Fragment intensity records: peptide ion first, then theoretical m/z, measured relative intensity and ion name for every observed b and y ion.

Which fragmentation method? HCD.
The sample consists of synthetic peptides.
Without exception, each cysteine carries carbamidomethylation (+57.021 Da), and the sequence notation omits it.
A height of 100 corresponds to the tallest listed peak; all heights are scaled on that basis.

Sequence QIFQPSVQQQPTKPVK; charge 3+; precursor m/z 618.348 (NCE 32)
<pre>
147.1128 10 y1
242.1499 12 b2
246.1812 2 y2
335.2183 5 y6++
343.2340 35 y3
389.2183 9 b3
471.3289 4 y4
517.2769 4 b4
527.3062 3 y9++
572.3766 3 y5
576.8404 6 y10++
620.3564 7 y11++
668.8828 100 y12++
701.3617 2 b6
732.9121 1 y13++
797.4880 5 y7
800.4301 2 b7
806.4463 7 y14++
925.5466 9 y8
1053.6051 8 y9
1152.6736 3 y10
1239.7056 2 y11
1336.7583 12 y12
</pre>

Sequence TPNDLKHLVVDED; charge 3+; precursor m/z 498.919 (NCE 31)
<pre>
134.0448 100 y1
199.1077 17 b2
263.0874 5 y2
313.1506 2 b3
378.1143 2 y3
403.7114 6 b7++
428.1776 10 b4
460.2534 30 b8++
509.7876 64 b9++
541.2617 3 b5
559.3218 27 b10++
616.8353 71 b11++
669.3566 12 b6
681.3566 16 b12++
697.3515 3 y12++
919.4996 8 b8
1018.5680 4 b9
</pre>

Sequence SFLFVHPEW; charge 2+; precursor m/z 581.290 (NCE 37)
<pre>
205.0972 11 y1
235.1077 98 b2
334.1397 7 y2
348.1918 17 b3
366.1974 15 b6++
431.1925 100 y3
495.2602 3 b4
568.2514 28 y4
594.3286 3 b5
667.3198 10 y5
731.3875 1 b6
814.3882 29 y6
927.4723 24 y7
</pre>

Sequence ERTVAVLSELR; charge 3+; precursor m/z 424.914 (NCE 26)
<pre>
175.1190 5 y1
243.6372 1 b4++
252.6425 3 y4++
279.1557 3 b5++
288.2030 26 y2
309.1845 7 y5++
387.1987 2 b3
417.2456 15 y3
486.2671 14 b4
504.2776 100 y4
557.3042 76 b5
617.3617 58 y5
656.3726 77 b6
716.4301 7 y6
769.4567 6 b7
</pre>

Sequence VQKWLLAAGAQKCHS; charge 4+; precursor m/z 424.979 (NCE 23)
<pre>
106.0499 11 y1
228.1343 11 b2
328.2000 11 b5++
348.1748 5 y10+++
394.1794 16 y7++
429.6980 37 y8++
465.2165 100 y9++
490.5942 32 y13+++
521.7585 53 y10++
533.2805 26 y14+++
542.3085 5 b4
578.3006 5 y11++
655.3926 11 b5
671.3403 11 y12++
</pre>

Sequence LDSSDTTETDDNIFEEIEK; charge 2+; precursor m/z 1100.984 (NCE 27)
<pre>
147.1128 19 y1
229.1183 30 b2
276.1554 26 y2
316.1503 7 b3
389.2395 26 y3
518.2093 19 b5
518.2820 33 y4
619.2570 22 b6
647.3246 41 y5
720.3046 11 b7
794.3931 85 y6
849.3472 11 b8
950.3949 7 b9
1021.5201 11 y8
1136.5470 19 y9
1251.5740 56 y10
1352.6216 100 y11
1407.5758 11 b13
1481.6642 70 y12
1582.7119 48 y13
</pre>

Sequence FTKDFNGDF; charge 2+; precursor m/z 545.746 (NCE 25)
<pre>
166.0863 100 y1
249.1234 18 b2
281.1132 23 y2
320.1605 18 b5++
338.1347 4 y3
377.1819 3 b6++
405.6927 2 b7++
452.1776 3 y4
463.2061 44 b8++
492.2453 9 b4
599.2460 2 y5
639.3137 11 b5
714.2729 2 y6
753.3566 15 b6
810.3781 11 b7
842.3679 41 y7
925.4050 78 b8
943.4156 25 y8
</pre>

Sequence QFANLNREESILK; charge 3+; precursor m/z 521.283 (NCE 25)
<pre>
147.1128 9 y1
260.1969 5 y2
437.7533 9 y7++
460.3130 5 y4
494.7747 41 y8++
551.3168 55 y9++
608.3383 64 y10++
643.8568 100 y11++
717.3910 18 y12++
</pre>

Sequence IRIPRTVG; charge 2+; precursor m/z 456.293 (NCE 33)
<pre>
175.1077 11 y2
270.1924 29 b2
318.7188 43 b5++
369.2427 17 b6++
383.2765 21 b3
399.7509 21 y7++
418.7769 13 b7++
432.2565 6 y4
529.3093 91 y5
642.3933 100 y6
</pre>

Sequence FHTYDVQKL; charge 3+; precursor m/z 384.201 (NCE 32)
<pre>
132.1019 22 y1
244.1656 2 y4++
260.1969 22 y2
285.1346 100 b2
386.1823 35 b3
388.2554 8 y3
487.3239 4 y4
549.2456 4 b4
664.2725 16 b5
</pre>

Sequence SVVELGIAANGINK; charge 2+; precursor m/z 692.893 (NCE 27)
<pre>
147.1128 7 y1
187.1077 42 b2
261.1557 14 y2
286.1761 26 b3
374.2398 2 y3
415.2187 41 b4
431.2613 9 y4
485.7876 4 y10++
528.3028 11 b5
545.3042 15 y5
550.3090 1 y11++
585.3243 13 b6
599.8431 4 y12++
616.3413 31 y6
687.3784 63 y7
698.4083 5 b7
769.4454 3 b8
800.4625 20 y8
857.4839 100 y9
954.5255 1 b10
970.5680 33 y10
1011.5469 1 b11
1099.6106 23 y11
1198.6790 11 y12
</pre>